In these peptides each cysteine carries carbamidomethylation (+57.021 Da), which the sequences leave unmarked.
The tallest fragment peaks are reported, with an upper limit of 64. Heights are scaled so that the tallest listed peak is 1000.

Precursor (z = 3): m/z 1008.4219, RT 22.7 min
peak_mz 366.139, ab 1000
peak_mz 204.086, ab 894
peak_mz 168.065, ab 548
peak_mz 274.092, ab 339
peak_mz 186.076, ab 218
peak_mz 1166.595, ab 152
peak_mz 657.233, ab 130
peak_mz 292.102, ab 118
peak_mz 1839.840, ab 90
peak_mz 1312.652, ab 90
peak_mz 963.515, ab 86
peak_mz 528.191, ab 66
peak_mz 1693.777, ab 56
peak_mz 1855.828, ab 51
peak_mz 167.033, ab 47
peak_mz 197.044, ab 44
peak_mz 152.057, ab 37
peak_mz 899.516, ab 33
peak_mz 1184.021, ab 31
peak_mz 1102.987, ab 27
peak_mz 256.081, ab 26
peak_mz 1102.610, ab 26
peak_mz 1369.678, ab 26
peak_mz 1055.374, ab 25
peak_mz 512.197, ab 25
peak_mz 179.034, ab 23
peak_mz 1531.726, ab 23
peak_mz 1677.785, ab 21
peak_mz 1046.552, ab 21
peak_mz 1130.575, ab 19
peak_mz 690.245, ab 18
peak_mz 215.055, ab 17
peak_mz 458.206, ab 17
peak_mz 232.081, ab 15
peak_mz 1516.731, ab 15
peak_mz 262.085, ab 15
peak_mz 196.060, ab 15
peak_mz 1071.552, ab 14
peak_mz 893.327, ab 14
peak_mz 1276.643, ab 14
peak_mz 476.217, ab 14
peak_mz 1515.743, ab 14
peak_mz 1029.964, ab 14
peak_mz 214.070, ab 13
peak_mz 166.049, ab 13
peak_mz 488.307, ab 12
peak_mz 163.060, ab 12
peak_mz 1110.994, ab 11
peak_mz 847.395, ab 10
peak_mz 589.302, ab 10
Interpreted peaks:
m/z 168.065: oxonium HexNAc-2H2O
m/z 186.076: oxonium HexNAc-H2O
m/z 204.086: oxonium HexNAc
m/z 262.085: b2
m/z 274.092: oxonium NeuAc-H2O
m/z 292.102: oxonium NeuAc
m/z 366.139: oxonium HexHexNAc
m/z 458.206: b4-H2O
m/z 476.217: b4
m/z 488.307: y4
m/z 512.197: oxonium HexHexNAcFuc
m/z 528.191: oxonium Hex2HexNAc
m/z 589.302: b5
m/z 657.233: oxonium HexHexNAcNeuAc
m/z 847.395: Y4 2+
m/z 963.515: Y0
m/z 1166.595: Y1
m/z 1312.652: Y1+Fuc
m/z 1369.678: Y2
m/z 1515.743: Y2+Fuc
m/z 1531.726: Y3
m/z 1693.777: Y4
m/z 1855.828: Y5
Sequence: N[+2059.7349]M[+15.9949]TLLVEK, 90%
PTMs: an N-glycan of composition HexNAc4Hex5Fuc1NeuAc1 on N1 and oxidation on M2
Chemical formula: C120H203N15O71S
Calculated mass: 3022.2456 Da
Error: -0.6 ppm
Backbone bonds with an ion: 3 of 7
Precursor neutral mass: 3022.244 Da

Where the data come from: Protease for the digest: trypsin. Fragmentation was done with HCD.